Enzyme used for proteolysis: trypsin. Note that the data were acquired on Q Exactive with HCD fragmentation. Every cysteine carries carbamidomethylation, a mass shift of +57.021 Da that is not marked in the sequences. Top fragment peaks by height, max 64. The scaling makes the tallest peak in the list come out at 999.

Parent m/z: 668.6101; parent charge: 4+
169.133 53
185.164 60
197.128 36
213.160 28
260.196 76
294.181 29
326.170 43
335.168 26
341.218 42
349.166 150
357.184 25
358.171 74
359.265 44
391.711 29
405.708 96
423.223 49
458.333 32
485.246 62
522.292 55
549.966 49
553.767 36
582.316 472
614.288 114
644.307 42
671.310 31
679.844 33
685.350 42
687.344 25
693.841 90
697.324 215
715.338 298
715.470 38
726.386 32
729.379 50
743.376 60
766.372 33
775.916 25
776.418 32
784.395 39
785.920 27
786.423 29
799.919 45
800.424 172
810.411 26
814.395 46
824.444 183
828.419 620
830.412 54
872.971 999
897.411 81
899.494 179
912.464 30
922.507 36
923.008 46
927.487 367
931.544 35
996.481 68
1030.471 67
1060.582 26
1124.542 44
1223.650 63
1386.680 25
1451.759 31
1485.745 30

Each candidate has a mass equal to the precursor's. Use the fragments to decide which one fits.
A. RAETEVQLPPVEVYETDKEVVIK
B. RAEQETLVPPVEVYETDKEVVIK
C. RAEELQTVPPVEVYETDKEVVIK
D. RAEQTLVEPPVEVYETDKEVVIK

Final answer: B, RAEQETLVPPVEVYETDKEVVIK.

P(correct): 99%
Matched peaks: 872.971 = y15^2 | 828.419 = b7 | 582.316 = y15^3 | 927.487 = b8 | 715.338 = b6 | 697.324 = b6-18 | 824.444 = y14^2 | 899.494 = a8 | 800.424 = a7 | 349.166 = b6-18^2 | 614.288 = b5 | 405.708 = b7-18^2 | 260.196 = y2 | 358.171 = b6^2 | 1223.650 = y10 | 485.246 = b4 | 185.164 = int. LV-28 | 522.292 = int. PPVEV | 169.133 = int. VP-28 | 549.966 = y14^3 | 423.223 = int. PPVE | 923.008 = y16^2 iso1 | 359.265 = y3 | 326.170 = int. PVE | 685.350 = int. PPVEVY | 715.470 = y6 | 922.507 = y16^2 | 197.128 = int. VP | 931.544 = y8 | 458.333 = y4 | 776.418 = y13^2 iso1 | 726.386 = y12^2 | 1451.759 = y12 | 912.464 = b16-18^2 | 294.181 = int. VPP | 213.160 = int. LV | 1060.582 = y9 | 810.411 = b7-18 | 357.184 = b3 | 687.344 = a6 | 775.916 = y13^2